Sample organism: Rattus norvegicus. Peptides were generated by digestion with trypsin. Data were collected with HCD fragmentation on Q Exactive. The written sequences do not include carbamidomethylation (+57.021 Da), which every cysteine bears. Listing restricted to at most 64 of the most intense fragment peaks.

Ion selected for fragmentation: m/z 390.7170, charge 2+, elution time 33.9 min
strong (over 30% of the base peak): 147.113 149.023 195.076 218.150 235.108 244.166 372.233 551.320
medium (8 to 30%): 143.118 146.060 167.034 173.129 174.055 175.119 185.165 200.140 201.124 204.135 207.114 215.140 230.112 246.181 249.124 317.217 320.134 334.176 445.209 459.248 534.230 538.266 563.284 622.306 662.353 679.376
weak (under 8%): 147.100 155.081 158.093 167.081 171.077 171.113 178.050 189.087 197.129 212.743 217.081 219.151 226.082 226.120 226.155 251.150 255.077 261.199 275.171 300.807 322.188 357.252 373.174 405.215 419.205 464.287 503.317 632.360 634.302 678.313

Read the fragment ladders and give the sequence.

Precursor at m/z 390.7170 and 2+, hence neutral mass 779.419 Da.

y series (read from the C-terminus; start 19.018, water plus a proton):
y1 147.113: +128.095 = K
y2 218.150: +71.037 = A
y3 317.217: +99.067 = V
y4 464.287: +147.070 = F
y5 551.320: +87.033 = S
y6 679.376: +128.056 = Q
MH+ exceeds the last y ion by 101.05, corresponding to T

With a proton (1.007) as the starting point, the b ladder from the N-terminus reads:
b2 230.112: +229.105 = possibly Q + T (order not shown)
b? 563.284: +333.172 = an unread stretch
Mass difference, last b ion to MH+ minus H2O: 199.13 = possibly A + K (order not shown)

The matched peptide reads TQSFVAK and has a calculated mass of 779.418 Da.

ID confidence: 0.99
Marked peaks: 147.113 = y1, 200.140 = y2-H2O, 201.124 = y2-NH3, 218.150 = y2, 230.112 = b2, 317.217 = y3, 334.176 = int(SFV), 405.215 = int(SFVA), 464.287 = y4, 551.320 = y5, 563.284 = b5, 662.353 = y6-NH3, 679.376 = y6